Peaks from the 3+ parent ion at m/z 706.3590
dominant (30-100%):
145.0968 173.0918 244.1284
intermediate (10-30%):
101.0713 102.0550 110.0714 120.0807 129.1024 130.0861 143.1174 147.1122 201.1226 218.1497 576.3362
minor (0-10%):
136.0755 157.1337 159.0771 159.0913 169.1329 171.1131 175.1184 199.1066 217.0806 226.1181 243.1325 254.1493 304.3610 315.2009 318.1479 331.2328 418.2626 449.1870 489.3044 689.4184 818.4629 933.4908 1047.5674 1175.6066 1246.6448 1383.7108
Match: TAAVMM(ox)LHAEIDELSASIAK
Chance of being right: 50%
Competing matches: TAAVM(ox)MLHAEIDELSASIAK, 45%
The doubt is over which residue is modified.
Peak assignments for the leading candidate:
  145.0968 a2
  173.0918 b2
  244.1284 b3
  218.1497 y2
  143.1174 internal AV-CO
  576.3362 y6
  147.1122 y1
  129.1024 y1-H2O
  102.0550 imm E
  110.0714 imm H
  201.1226 y2-NH3
  130.0861 y1-NH3
  418.2626 y4
  1246.6448 y12
  1383.7108 y13
  1175.6066 y11
  933.4908 y9
  171.1131 internal AV
  489.3044 y5
  818.4629 y8
  689.4184 y7
  331.2328 y3
  449.1870 internal AVMM(ox)
  159.0771 internal SA
  243.1325 internal EI
  226.1181 b3-H2O

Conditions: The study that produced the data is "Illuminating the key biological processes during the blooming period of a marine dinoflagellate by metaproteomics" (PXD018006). Source organism: Prorocentrum donghaiense. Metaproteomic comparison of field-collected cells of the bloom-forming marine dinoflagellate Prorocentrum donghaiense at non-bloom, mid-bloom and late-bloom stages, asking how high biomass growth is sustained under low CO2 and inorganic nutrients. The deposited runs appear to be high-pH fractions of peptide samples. Sample details: material: cells (field phytoplankton); setting: coastal sea, dinoflagellate bloom area; extract: tryptic peptides, high-pH reversed-phase fraction. Proteolysis was carried out with trypsin. Fragment spectra were generated by HCD and measured on Q Exactive HF.